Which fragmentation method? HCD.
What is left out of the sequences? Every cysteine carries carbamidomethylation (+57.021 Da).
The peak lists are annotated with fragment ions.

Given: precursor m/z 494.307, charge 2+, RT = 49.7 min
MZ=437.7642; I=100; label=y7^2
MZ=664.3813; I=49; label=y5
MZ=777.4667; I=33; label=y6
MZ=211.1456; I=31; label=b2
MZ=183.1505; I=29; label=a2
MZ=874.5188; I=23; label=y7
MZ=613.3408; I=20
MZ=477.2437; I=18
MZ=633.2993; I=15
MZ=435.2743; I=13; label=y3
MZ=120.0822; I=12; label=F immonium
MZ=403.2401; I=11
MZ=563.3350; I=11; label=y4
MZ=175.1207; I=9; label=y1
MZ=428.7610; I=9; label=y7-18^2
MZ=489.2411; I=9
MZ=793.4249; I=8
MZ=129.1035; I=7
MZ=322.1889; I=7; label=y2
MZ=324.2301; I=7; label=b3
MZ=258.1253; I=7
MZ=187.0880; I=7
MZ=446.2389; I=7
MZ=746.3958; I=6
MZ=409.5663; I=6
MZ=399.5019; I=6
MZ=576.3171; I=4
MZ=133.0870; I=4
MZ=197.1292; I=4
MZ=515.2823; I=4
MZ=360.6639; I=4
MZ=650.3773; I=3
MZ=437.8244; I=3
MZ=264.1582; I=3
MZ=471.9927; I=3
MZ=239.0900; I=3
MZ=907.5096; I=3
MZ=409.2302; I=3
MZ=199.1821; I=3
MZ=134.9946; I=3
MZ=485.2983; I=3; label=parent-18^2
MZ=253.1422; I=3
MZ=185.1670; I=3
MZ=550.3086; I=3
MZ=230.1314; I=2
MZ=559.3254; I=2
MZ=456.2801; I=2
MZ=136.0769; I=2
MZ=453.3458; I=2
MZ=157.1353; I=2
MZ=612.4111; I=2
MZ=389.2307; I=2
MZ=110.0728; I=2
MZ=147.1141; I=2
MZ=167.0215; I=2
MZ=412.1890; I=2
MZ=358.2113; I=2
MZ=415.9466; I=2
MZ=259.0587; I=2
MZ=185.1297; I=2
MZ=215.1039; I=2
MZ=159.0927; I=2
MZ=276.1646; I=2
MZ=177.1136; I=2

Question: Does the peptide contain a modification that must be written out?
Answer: Modifications to report: none.

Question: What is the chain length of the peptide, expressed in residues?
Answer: Length: 8 residues.

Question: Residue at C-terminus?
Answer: R = arginine.

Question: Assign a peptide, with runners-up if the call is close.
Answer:
* LPITQLFR (99%)

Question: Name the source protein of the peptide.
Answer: AP-1 complex subunit gamma-like 2 (AP1G2, O75843), residues 739 to 746.

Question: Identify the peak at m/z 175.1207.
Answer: m/z 175.1207 is y1: the last residue (R), charge 1+.